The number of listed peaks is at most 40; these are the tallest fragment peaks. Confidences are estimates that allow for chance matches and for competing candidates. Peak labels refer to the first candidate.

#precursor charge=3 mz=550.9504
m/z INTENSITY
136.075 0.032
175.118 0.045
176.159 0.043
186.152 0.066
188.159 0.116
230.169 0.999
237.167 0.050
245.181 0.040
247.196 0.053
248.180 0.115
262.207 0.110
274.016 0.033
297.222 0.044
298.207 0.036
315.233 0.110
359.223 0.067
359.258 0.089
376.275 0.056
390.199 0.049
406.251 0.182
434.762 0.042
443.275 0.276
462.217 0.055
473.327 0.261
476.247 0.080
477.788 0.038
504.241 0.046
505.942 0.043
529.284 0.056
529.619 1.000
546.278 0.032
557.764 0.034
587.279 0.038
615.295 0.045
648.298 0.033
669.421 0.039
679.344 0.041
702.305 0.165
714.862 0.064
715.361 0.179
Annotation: {"intact tag": 230.169, "y2++": 237.167, "y1": 376.275, "b1": 390.199, "y6-NH3++": 434.762, "y6++": 443.275, "y2": 473.327, "a2": 476.247, "b2": 504.241, "parent-CH4SO+++": 529.619, "b3-CH4SO": 587.279, "y4-NH3": 669.421, "b4-CH4SO": 702.305}
Best match: [+229.1629]-C[+57.0215]NM[+15.9949]DQAGRPK[+229.1629] [99%]
Formula: C61[13C]8H117N19[15N]2O21S2; Theoretical neutral mass: 1649.8383 Da; Precursor error: -5.4 ppm; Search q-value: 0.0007; Organism: Mus musculus; Observed mass: 1649.829 Da; Residues whose order the peaks leave open: M3-D4, Q5-R8

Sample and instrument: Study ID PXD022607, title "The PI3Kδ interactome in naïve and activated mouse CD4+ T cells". Source organism: Mus musculus. Sample details: material: CD4+ T cell blasts; extract: streptavidin affinity purification; mixed: p110δ-AviTag vs control pull-down, unstimulated vs TCR-stimulated. Protein cleavage by trypsin. Mass spectrometer Q Exactive Plus, fragmentation HCD.